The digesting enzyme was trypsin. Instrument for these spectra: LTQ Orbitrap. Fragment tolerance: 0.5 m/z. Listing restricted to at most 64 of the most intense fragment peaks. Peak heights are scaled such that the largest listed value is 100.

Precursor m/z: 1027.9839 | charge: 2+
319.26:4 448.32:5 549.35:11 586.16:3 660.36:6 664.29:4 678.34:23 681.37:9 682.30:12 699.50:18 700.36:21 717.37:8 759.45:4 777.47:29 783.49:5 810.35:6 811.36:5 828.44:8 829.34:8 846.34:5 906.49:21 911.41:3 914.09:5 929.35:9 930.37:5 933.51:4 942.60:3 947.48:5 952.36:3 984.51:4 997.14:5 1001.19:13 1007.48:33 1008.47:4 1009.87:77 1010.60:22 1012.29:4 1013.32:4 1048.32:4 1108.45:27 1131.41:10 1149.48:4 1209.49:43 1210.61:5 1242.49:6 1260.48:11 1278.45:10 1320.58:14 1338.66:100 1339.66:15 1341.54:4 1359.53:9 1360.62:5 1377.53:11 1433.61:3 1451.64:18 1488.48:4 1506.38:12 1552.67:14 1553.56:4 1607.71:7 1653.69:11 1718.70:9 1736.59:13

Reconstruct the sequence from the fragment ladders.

Precursor m/z 1027.9839 at 2+ works out to 2053.953 Da neutral mass.

y series | from C-terminus | start H2O + H+ (19.018):
y 319.26: +300.24 = tentatively H + Y, or N + W, order unknown
y 448.32: +129.06 = E
y 549.35: +101.03 = T
y 678.34: +128.99 = E
y 777.47: +99.13 = V
y 906.49: +129.02 = E
y 1007.48: +100.99 = T
y 1108.45: +100.97 = T
y 1209.49: +101.04 = T
y 1338.66: +129.17 = E
y 1451.64: +112.98 = L/I
y 1552.67: +101.03 = T
y 1653.69: +101.02 = T
Last y -> MH+ (whole peptide): 401.27 = an unread stretch

b ladder from the N-terminus, baseline proton = 1.007:
b 846.34: +845.33 = an unread stretch
b 947.48: +101.14 = T
b 1048.32: +100.84 = T
b 1149.48: +101.16 = T
b 1278.45: +128.97 = E
b 1377.53: +99.08 = V
b 1506.38: +128.85 = E
b 1607.71: +101.33 = T
b 1736.59: +128.88 = E
Whole peptide (MH+, less water) minus the last b ion: 300.36 = tentatively H + Y, or N + W, order unknown

Partial sequence: {401.27}TTLETTTEVETE{300.24}. Each L may be isoleucine.

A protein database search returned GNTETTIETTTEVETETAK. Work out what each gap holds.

The gap of 401.27 is GNTE, calculated 401.155.
The gap of 300.24 is TAK, calculated 300.180.
The whole peptide comes to 2053.954 Da, against 2053.953 measured.

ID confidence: 0.99
Assigned peaks: 319.26 -> y3, 448.32 -> y4, 549.35 -> y5, 678.34 -> y6, 777.47 -> y7, 906.49 -> y8, 1007.48 -> y9, 1108.45 -> y10, 1209.49 -> y11, 1338.66 -> y12, 1451.64 -> y13, 1552.67 -> y14, 1653.69 -> y15, 942.60 -> y17^2, 846.34 -> b8, 947.48 -> b9, 1048.32 -> b10, 1149.48 -> b11, 1278.45 -> b12, 1377.53 -> b13, 1506.38 -> b14, 1607.71 -> b15, 1736.59 -> b16, 660.36 -> y6-H2O, 759.45 -> y7-H2O, 1320.58 -> y12-H2O, 1433.61 -> y13-H2O, 933.51 -> y17-H2O^2, 586.16 -> b6-H2O, 700.36 -> b7-NH3, 828.44 -> b8-H2O, 829.34 -> b8-NH3, 929.35 -> b9-H2O, 1131.41 -> b11-H2O, 1260.48 -> b12-H2O, 1359.53 -> b13-H2O, 1488.48 -> b14-H2O, 1718.70 -> b16-H2O, 1008.47 -> y9 isotope, 1210.61 -> y11 isotope, 1339.66 -> y12 isotope, 1553.56 -> y14 isotope